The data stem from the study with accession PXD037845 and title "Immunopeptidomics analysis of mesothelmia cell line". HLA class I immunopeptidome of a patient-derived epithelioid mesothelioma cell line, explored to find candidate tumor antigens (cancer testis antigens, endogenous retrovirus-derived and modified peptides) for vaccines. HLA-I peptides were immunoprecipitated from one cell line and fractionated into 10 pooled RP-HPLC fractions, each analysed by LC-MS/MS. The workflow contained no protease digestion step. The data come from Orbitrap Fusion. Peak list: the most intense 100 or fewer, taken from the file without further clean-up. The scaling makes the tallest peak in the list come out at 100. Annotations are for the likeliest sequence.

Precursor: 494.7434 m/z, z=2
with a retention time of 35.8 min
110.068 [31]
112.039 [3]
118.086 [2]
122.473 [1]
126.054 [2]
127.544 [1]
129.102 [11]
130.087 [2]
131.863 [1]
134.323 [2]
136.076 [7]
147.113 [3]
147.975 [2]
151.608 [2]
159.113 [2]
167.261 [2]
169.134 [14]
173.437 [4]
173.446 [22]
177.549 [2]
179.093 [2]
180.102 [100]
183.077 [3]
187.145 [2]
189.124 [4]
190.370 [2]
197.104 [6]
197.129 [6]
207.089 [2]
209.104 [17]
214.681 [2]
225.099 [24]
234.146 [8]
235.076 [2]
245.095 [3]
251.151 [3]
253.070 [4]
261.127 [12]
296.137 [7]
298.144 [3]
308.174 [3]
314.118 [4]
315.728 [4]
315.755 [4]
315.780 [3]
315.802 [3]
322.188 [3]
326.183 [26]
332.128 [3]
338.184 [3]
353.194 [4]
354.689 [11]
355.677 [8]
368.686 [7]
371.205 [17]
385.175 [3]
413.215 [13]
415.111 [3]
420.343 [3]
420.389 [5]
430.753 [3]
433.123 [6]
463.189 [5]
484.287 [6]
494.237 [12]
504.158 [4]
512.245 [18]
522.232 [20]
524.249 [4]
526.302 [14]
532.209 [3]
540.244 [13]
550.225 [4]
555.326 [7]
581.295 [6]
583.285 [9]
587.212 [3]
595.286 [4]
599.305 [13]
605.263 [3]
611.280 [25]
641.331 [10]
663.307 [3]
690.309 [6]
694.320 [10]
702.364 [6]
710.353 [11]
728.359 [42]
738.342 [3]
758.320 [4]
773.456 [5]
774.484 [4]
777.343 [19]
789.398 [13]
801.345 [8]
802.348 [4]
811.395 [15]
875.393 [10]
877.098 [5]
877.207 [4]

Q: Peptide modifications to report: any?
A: Yes, modified as follows: oxidation on M2.

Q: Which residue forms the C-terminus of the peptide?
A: That is valine (V).

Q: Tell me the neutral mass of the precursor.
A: From (m/z − 1.00728) × 2 we get 987.472 Da.

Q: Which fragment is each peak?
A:
118.086	y1
189.124	y2
326.183	y3
413.215	y4
526.302	y5
641.331	y6
728.359	y7
875.393	y8
261.127	b2
463.189	b4
663.307	b6
308.174	y3-H2O
710.353	y7-H2O
355.677	y7-H2O^2+
811.395	y8-CH4SO
197.129	b2-CH4SO
599.305	b6-CH4SO

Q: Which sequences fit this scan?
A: LM(+15.99)SDLSHAV
Confidence: 99%
Close rivals: n/a

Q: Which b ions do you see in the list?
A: b2, b4 and b6.

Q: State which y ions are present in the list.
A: y1, y2, y3, y4, y5, y6, y7 and y8.